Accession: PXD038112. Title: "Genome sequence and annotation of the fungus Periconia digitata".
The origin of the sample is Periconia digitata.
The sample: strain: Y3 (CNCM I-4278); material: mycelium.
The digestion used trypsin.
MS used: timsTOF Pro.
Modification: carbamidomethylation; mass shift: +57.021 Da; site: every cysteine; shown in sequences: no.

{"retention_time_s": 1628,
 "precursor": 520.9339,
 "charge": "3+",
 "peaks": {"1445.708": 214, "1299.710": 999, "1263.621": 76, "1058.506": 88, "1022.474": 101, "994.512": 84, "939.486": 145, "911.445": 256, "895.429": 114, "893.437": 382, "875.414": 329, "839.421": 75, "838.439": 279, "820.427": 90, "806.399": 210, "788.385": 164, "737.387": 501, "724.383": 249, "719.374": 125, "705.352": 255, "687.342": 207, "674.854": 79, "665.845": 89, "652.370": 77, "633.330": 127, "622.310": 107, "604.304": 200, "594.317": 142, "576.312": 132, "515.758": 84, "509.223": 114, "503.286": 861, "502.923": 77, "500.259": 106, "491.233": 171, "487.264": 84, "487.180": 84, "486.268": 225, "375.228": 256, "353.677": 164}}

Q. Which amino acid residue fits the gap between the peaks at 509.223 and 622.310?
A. Measured gap 113.087 versus residue mass 113.084: a match to leucine or isoleucine (L/I).

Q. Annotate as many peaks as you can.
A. y3 +SLR (375.228), y4 +Q (503.286), y6 +SF (737.387), y7 +T (838.439), y8 +T (939.486), b4 (509.223), b5 +L (622.310), b8 +TTS (911.445), b9 +F (1058.506), y4-17 (486.268), y5-17 (633.330), y6-18 (719.374), y7-18 (820.427), b4-18 (491.233), b5-18 (604.304), b6-18 (705.352), b7-18 (806.399), b8-18 (893.437), a5 (594.317)

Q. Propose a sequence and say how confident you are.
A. ELEHLTTSFQSLR
Certainty: 99%

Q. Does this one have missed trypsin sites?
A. Zero missed sites.

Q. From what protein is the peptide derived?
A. Uncharacterized protein (PDIGIT_LOCUS855, A0A9W4U459), residues 68 to 80.

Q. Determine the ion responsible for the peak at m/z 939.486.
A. The peak at m/z 939.486 belongs to y8, i.e. the last 8 residues (TTSFQSLR), charge 1+.